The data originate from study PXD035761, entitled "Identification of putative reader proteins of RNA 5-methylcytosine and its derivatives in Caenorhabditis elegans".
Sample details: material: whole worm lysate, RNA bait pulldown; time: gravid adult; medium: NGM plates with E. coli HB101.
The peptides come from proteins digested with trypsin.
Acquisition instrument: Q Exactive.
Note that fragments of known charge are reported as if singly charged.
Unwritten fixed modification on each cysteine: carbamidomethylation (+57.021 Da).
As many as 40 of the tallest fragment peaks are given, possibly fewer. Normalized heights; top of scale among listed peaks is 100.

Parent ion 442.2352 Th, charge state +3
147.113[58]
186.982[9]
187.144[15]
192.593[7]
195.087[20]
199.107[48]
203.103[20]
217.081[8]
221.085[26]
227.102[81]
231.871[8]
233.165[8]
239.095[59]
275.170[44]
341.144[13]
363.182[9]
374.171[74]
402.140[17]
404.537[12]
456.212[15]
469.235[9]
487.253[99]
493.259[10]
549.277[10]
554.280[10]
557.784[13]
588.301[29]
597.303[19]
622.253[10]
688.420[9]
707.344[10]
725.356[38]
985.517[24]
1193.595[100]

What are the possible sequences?
IPEFIHTPDGAK
Confidence in the match: 99%

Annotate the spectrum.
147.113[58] y1
186.982[9] unassigned
187.144[15] unassigned
192.593[7] unassigned
195.087[20] unassigned
199.107[48] int TP
203.103[20] unassigned
217.081[8] unassigned
221.085[26] unassigned
227.102[81] int PE
231.871[8] unassigned
233.165[8] unassigned
239.095[59] unassigned
275.170[44] y3
341.144[13] int PDGA
363.182[9] y7²⁺
374.171[74] int PEF
402.140[17] unassigned
404.537[12] y11³⁺
456.212[15] unassigned
469.235[9] y5-H2O
487.253[99] b4
493.259[10] y9²⁺
549.277[10] y10-NH3²⁺
554.280[10] b10²⁺
557.784[13] y10²⁺
588.301[29] y6
597.303[19] y11-H2O²⁺
622.253[10] unassigned
688.420[9] unassigned
707.344[10] y7-H2O
725.356[38] y7
985.517[24] y9
1193.595[100] y11-H2O